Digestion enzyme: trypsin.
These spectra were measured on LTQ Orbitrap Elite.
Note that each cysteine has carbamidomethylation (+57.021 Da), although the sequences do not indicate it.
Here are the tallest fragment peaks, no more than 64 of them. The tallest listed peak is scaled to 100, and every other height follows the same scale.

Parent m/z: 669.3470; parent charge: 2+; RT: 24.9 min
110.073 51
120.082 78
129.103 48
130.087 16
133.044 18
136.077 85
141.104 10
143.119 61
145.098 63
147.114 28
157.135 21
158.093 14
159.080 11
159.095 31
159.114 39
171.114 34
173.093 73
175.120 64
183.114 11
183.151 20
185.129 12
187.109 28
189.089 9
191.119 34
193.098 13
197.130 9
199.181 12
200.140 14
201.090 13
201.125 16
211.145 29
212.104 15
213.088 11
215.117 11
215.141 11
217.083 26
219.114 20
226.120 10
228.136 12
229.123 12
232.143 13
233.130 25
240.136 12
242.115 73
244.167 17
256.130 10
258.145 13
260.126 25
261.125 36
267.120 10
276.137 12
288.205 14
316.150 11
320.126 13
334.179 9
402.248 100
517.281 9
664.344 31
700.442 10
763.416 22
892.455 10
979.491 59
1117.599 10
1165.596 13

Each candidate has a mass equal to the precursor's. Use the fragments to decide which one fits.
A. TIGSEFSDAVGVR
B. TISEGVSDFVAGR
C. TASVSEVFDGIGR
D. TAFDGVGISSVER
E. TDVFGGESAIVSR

C, that is, TASVSEVFDGIGR.

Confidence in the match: 99%
Peaks accounted for: 120.082: Imm-F, 145.098: a2, 158.093: y1-NH3, 173.093: b2, 175.120: y1, 215.117: y2-NH3, 228.136: internal GIG, 232.143: y2, 240.136: internal ASV-H2O, 242.115: b3-H2O, 258.145: internal ASV, 260.126: b3, 316.150: internal VSE, 320.126: internal FDG, 402.248: y4, 517.281: y5, 664.344: y6, 763.416: y7, 892.455: y8, 979.491: y9, 1165.596: y11